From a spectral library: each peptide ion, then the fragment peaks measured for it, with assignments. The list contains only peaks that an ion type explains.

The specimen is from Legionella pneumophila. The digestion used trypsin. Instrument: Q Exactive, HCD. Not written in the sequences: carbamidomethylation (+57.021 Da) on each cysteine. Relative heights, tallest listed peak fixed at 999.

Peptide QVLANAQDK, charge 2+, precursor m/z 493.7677
101.071 143 a1
129.102 387 y1-H2O
130.086 179 y1-NH3
147.113 469 y1
157.134 531 LA-CO internal
185.128 196 LA internal
186.087 95 AN internal
200.139 714 a2
210.124 421 b2-H2O
211.108 91 b2-NH3
228.134 226 b2
262.140 265 y2
299.171 80 LAN internal
315.131 33 AQD internal
323.207 171 b3-H2O
324.192 321 b3-NH3
341.218 31 b3
370.208 33 LANA internal
372.187 83 y3-H2O
373.171 143 y3-NH3
385.183 32 ANAQ internal
390.199 146 y3
394.245 124 b4-H2O
461.236 279 y4
484.762 242 precursor-H2O^2
508.288 140 b5-H2O
558.252 130 y5-NH3
575.279 609 y5
579.325 71 b6-H2O
629.289 129 y6-NH3
646.316 805 y6
707.385 80 b7-H2O
759.400 999 y7
822.409 77 b8-H2O
858.467 31 y8
Probability: 99%